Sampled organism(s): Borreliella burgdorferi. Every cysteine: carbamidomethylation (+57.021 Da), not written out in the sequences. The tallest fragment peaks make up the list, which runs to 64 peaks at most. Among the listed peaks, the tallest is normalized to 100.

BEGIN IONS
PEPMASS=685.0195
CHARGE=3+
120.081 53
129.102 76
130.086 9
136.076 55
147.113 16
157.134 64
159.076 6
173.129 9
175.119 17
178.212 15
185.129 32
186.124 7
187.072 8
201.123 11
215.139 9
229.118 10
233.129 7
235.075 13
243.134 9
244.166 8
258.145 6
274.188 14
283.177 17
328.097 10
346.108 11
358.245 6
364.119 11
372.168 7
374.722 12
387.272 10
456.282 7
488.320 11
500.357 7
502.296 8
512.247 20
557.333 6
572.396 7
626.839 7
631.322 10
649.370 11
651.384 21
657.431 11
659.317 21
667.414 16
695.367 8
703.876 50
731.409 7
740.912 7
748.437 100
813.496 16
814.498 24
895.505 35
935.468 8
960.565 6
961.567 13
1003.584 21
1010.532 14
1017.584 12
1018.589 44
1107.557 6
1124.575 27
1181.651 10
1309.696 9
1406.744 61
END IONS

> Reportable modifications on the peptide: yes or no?
Yes, report oxidation on M5.

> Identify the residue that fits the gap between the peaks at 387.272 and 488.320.
It works out to 101.048, which fits threonine (T) (residue mass 101.048).

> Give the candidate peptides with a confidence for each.
ALESM[+15.9949]VPGKNDFPYTIRV
Chance of being right: 0.99
Alternatives: none

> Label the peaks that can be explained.
120.081: imm. F; 136.076: imm. Y; 157.134: a2; 185.129: b2; 186.124: GK internal; 215.139: TI internal; 235.075: SM[+15.9949] internal; 243.134: LE internal; 274.188: y2; 283.177: PGK internal; 346.108: ESM[+15.9949]-H2O internal; 364.119: ESM[+15.9949] internal; 374.722: y6++; 387.272: y3; 488.320: y4; 512.247: PGKND internal; 626.839: y10++; 651.384: y5; 659.317: PGKNDF internal; 695.367: y12-NH3++; 703.876: y12++; 731.409: y6-NH3; 748.437: y6; 895.505: y7; 1010.532: y8; 1107.557: y9-NH3; 1124.575: y9; 1309.696: y11; 1406.744: y12

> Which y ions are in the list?
y2, y3, y4, y5, y6, y7, y8, y9, y10, y11 and y12.